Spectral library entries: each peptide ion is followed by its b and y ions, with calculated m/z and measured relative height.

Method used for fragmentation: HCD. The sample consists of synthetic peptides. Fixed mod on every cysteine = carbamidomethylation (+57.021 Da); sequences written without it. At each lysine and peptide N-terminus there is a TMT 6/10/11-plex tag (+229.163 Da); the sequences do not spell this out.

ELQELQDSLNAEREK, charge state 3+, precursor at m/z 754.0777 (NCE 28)
BEGIN PEAKS
331.213 : 26 y3++;
359.213 : 17 b1+;
376.276 : 10 y1+;
431.253 : 4 y5++;
472.297 : 10 b2+;
488.275 : 2 y6++;
505.318 : 6 y2+;
544.817 : 3 y7++;
588.333 : 100 y8++;
600.355 : 9 b3+;
645.846 : 4 y9++;
661.419 : 1 y3+;
709.875 : 6 y10++;
729.398 : 19 b4+;
766.418 : 17 y11++;
830.939 : 7 y12++;
842.482 : 8 b5+;
894.968 : 7 y13++;
942.979 : 3 b14++;
951.510 : 11 y14++;
970.541 : 3 b6+;
975.542 : 2 y6+;
1085.568 : 19 b7+
END PEAKS

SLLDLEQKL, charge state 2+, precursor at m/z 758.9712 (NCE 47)
BEGIN PEAKS
317.202 : 100 b1+;
430.286 : 54 b2+;
489.360 : 18 y2+;
543.370 : 19 b3+;
617.418 : 10 y3+;
658.397 : 89 b4+;
746.461 : 10 y4+;
771.481 : 11 b5+;
859.545 : 7 y5+;
900.524 : 12 b6+;
974.572 : 4 y6+;
1028.583 : 3 b7+;
1087.656 : 2 y7+
END PEAKS

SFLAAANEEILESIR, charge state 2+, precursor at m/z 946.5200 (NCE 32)
BEGIN PEAKS
175.119 : 41 y1+;
288.203 : 7 y2+;
317.202 : 47 b1+;
375.235 : 48 y3+;
464.271 : 72 b2+;
504.278 : 10 y4+;
577.355 : 100 b3+;
617.362 : 16 y5+;
648.392 : 90 b4+;
719.429 : 64 b5+;
730.446 : 31 y6+;
790.466 : 45 b6+;
859.488 : 32 y7+;
904.509 : 15 b7+;
988.531 : 13 y8+;
1033.552 : 21 b8+;
1102.574 : 38 y9+;
1162.594 : 50 b9+;
1173.611 : 61 y10+;
1244.648 : 73 y11+;
1275.678 : 28 b10+;
1315.685 : 86 y12+;
1388.762 : 15 b11+;
1428.769 : 38 y13+;
1517.805 : 23 b12+;
1575.838 : 31 y14+;
1604.837 : 4 b13+;
1717.921 : 6 b14+
END PEAKS

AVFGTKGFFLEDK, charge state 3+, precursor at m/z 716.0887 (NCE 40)
BEGIN PEAKS
301.207 : 74 b1+;
376.276 : 100 y1+;
400.276 : 60 b2+;
491.303 : 27 y2+;
531.839 : 12 b6++;
547.344 : 22 b3+;
560.350 : 16 b7++;
604.366 : 13 b4+;
620.345 : 27 y3+;
633.884 : 23 b8++;
705.413 : 12 b5+;
707.418 : 27 b9++;
721.426 : 5 y8++;
733.429 : 27 y4+;
763.960 : 9 b10++;
771.950 : 6 y9++;
800.461 : 13 y10++;
828.482 : 10 b11++;
873.995 : 14 y11++;
880.498 : 25 y5+;
885.995 : 24 b12++;
923.529 : 16 y12++;
1027.566 : 7 y6+;
1062.671 : 4 b6+;
1084.588 : 28 y7+
END PEAKS

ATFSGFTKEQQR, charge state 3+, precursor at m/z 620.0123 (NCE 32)
BEGIN PEAKS
175.119 : 45 y1+;
301.207 : 34 b1+;
303.178 : 8 y2+;
402.255 : 17 b2+;
431.236 : 42 y3+;
509.796 : 10 y6++;
549.323 : 20 b3+;
560.279 : 9 y4+;
583.330 : 6 y7++;
611.841 : 11 y8++;
636.355 : 24 b4+;
649.879 : 56 b8++;
655.357 : 22 y9++;
693.377 : 59 b5+;
714.400 : 100 b9++;
728.891 : 35 y10++;
778.430 : 65 b10++;
779.415 : 88 y11++;
840.445 : 27 b6+;
842.459 : 100 b11++;
917.537 : 7 y5+;
941.493 : 9 b7+;
1222.674 : 8 y8+;
1309.706 : 10 y9+
END PEAKS

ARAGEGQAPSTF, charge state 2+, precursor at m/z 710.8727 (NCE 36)
BEGIN PEAKS
166.086 : 22 y1+;
267.134 : 40 y2+;
301.207 : 4 b1+;
354.166 : 6 y3+;
386.219 : 8 b6++;
450.248 : 65 b7++;
451.219 : 39 y4+;
457.308 : 8 b2+;
485.767 : 63 b8++;
522.256 : 10 y5+;
534.293 : 36 b9++;
577.809 : 52 b10++;
585.367 : 2 b4+;
628.333 : 20 b11++;
714.410 : 20 b5+;
771.431 : 15 b6+;
899.490 : 60 b7+;
970.527 : 100 b8+;
1120.538 : 5 y11+;
1154.612 : 11 b10+
END PEAKS

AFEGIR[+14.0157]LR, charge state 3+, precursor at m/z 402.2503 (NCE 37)
BEGIN PEAKS
175.119 : 82 y1+;
229.664 : 2 y3++;
286.206 : 3 y4++;
288.203 : 44 y2+;
301.207 : 91 b1+;
314.716 : 89 y5++;
379.238 : 8 y6++;
448.276 : 100 b2+;
452.772 : 33 y7++;
458.320 : 2 y3+;
459.274 : 16 b6++;
577.318 : 44 b3+;
628.425 : 7 y5+;
634.340 : 68 b4+;
747.424 : 12 b5+;
757.468 : 3 y6+;
904.536 : 3 y7+
END PEAKS

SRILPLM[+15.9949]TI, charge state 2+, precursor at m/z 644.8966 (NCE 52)
BEGIN PEAKS
132.102 : 37 y1+;
233.150 : 28 y2+;
317.202 : 33 b1+;
350.239 : 47 b4++;
398.766 : 100 b5++;
455.308 : 26 b6++;
473.303 : 74 b2+;
586.387 : 21 b3+;
699.471 : 19 b4+;
796.524 : 7 b5+;
909.608 : 9 b6+
END PEAKS

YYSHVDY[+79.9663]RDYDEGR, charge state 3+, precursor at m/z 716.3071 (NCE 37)
BEGIN PEAKS
175.119 : 33 y1+;
232.140 : 69 y2+;
361.183 : 96 y3+;
390.698 : 19 b4++;
393.234 : 26 b1+;
440.232 : 2 b5++;
455.704 : 2 y7++;
476.210 : 7 y4+;
497.745 : 14 b6++;
556.297 : 18 b2+;
577.219 : 100 y8++;
619.260 : 2 b7++;
634.733 : 3 y9++;
639.273 : 26 y5+;
643.329 : 37 b3+;
697.311 : 3 b8++;
752.796 : 2 y11++;
754.300 : 12 y6+;
754.824 : 11 b9++;
780.388 : 16 b4+;
796.312 : 4 y12++;
836.356 : 3 b10++;
877.844 : 4 y13++;
893.869 : 25 b11++;
958.391 : 4 b12++;
986.901 : 6 b13++;
994.483 : 36 b6+;
1153.431 : 2 y8+;
1268.458 : 2 y9+
END PEAKS

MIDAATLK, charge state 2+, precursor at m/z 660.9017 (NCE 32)
BEGIN PEAKS
361.211 : 61 b1+;
376.276 : 46 y1+;
474.295 : 31 b2+;
489.360 : 20 y2+;
589.322 : 100 b3+;
590.407 : 23 y3+;
731.396 : 26 b5+;
732.482 : 82 y5+;
832.444 : 24 b6+;
847.509 : 45 y6+;
945.528 : 13 b7+;
960.593 : 39 y7+
END PEAKS

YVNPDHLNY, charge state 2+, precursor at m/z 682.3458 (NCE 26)
BEGIN PEAKS
296.124 : 3 y2+;
393.234 : 2 b1+;
409.208 : 2 y3+;
478.245 : 100 b6++;
492.302 : 4 b2+;
534.787 : 44 b7++;
546.267 : 6 y4+;
591.809 : 55 b8++;
606.345 : 15 b3+;
758.347 : 4 y6+;
818.425 : 54 b5+;
872.390 : 1 y7+;
955.484 : 14 b6+;
1068.568 : 3 b7+
END PEAKS

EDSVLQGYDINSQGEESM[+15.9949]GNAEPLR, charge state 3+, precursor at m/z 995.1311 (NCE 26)
BEGIN PEAKS
175.119 : 14 y1+;
385.256 : 100 y3+;
474.240 : 3 b2+;
514.298 : 23 y4+;
561.272 : 7 b3+;
585.336 : 12 y5+;
660.340 : 43 b4+;
699.378 : 5 y6+;
756.400 : 24 y7+;
760.836 : 4 y14++;
773.424 : 49 b5+;
901.483 : 44 b6+;
958.504 : 18 b7+;
990.467 : 29 y9+;
1119.510 : 12 y10+;
1121.568 : 20 b8+;
1236.595 : 27 b9+;
1248.552 : 4 y11+;
1305.574 : 16 y12+;
1349.679 : 16 b10+;
1433.633 : 3 y13+;
1463.722 : 7 b11+;
1520.665 : 5 y14+;
1634.708 : 4 y15+
END PEAKS

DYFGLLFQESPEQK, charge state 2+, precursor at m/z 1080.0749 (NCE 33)
BEGIN PEAKS
345.197 : 61 b1+;
376.276 : 51 y1+;
504.334 : 43 y2+;
508.260 : 48 b2+;
611.319 : 1 y8++;
633.377 : 4 y3+;
655.329 : 46 b3+;
712.350 : 50 b4+;
730.430 : 100 y4+;
817.462 : 71 y5+;
825.434 : 88 b5+;
826.448 : 23 y12++;
938.518 : 76 b6+;
946.504 : 36 y6+;
1074.563 : 31 y7+;
1085.587 : 36 b7+;
1213.646 : 18 b8+;
1221.631 : 43 y8+;
1334.715 : 21 y9+;
1342.688 : 23 b9+;
1429.720 : 14 b10+;
1447.799 : 5 y10+;
1504.821 : 13 y11+;
1651.889 : 4 y12+;
1655.815 : 3 b12+;
1783.874 : 2 b13+;
1814.953 : 2 y13+
END PEAKS